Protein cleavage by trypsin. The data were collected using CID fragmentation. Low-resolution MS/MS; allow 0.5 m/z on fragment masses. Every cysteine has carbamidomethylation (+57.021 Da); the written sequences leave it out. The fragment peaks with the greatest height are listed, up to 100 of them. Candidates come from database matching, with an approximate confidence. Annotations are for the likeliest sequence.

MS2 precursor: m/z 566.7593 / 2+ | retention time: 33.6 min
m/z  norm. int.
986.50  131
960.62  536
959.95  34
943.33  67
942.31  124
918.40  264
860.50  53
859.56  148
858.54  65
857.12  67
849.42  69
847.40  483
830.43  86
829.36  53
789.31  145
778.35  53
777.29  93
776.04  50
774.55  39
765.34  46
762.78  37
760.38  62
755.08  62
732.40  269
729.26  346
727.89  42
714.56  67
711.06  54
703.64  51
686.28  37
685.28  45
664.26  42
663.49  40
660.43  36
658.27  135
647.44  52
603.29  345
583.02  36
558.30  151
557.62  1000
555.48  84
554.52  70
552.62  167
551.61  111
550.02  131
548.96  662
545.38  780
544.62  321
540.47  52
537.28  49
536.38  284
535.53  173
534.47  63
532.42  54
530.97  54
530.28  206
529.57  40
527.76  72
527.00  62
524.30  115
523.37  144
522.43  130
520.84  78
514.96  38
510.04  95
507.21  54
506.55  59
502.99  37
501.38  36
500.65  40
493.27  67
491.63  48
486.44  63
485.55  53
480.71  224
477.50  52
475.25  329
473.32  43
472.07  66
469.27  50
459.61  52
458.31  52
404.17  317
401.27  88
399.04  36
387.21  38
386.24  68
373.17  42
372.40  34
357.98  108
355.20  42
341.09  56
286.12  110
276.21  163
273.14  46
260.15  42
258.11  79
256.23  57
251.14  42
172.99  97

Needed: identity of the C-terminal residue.
K, that is, lysine.

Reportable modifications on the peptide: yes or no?
Yes, as follows: carbamylation on the N-terminus.

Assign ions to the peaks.
y2 +EK	276.21
y3 +Q	404.17
y4 +A	475.25
y5 +Q	603.29
y6 +E	732.40
y7 +D	847.40
y8 +L	960.62
y8²⁺	480.71
b1 +(+43.01)-E	172.99
b2 +L	286.12
b3 +D	401.27
b4 +E	530.28
b5 +Q	658.27
b6 +A	729.26
b8 +QE	986.50
y3-H2O	386.24
y7-NH3	830.43
a3	373.17
precursor-H2O²⁺	557.62

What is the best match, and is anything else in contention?
#1 (+43.01)-ELDEQAQEK (90%)